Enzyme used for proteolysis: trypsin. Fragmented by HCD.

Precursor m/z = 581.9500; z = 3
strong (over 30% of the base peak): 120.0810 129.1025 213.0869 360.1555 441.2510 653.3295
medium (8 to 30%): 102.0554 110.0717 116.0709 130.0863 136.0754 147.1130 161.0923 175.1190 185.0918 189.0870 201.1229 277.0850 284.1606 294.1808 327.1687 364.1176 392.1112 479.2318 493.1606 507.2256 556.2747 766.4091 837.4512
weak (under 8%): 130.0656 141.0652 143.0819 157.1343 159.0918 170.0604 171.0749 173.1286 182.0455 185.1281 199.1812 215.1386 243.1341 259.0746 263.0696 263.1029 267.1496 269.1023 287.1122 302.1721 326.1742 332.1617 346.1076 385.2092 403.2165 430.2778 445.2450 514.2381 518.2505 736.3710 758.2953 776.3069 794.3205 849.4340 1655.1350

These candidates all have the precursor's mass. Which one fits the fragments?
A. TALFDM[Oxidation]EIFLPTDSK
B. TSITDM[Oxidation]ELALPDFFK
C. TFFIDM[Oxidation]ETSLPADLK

TSITDM[Oxidation]ELALPDFFK, option B. Compare the matched b and y ions: 1 for A, 13 for B and 1 for C.

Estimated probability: 90%
Ions assigned: 147.11: y1, 294.18: y2, 441.25: y3, 556.27: y4, 653.33: y5, 327.17: y5++, 766.41: y6, 837.45: y7, 189.09: b2, 302.17: b3, 403.22: b4, 518.25: b5, 794.32: b7, 129.10: y1-H2O, 130.09: y1-NH3, 171.07: b2-H2O, 284.16: b3-H2O, 385.21: b4-H2O, 776.31: b7-H2O, 161.09: a2, 157.13: int(LA-CO), 173.13: int(SI-CO), 185.09: int(PD-CO), 185.13: int(LA), 201.12: int(SI), 213.09: int(PD), 215.14: int(IT), 243.13: int(EL), 259.07: int(M[Oxidation]E-H2O), 263.07: int(DM[Oxidation]), 263.10: int(DF), 277.09: int(M[Oxidation]E), 346.11: int(TDM[Oxidation]-H2O), 360.16: int(PDF), 364.12: int(TDM[Oxidation]), 392.11: int(DM[Oxidation]E), 493.16: int(TDM[Oxidation]E), 507.23: int(PDFF), 102.06: imm E, 120.08: imm F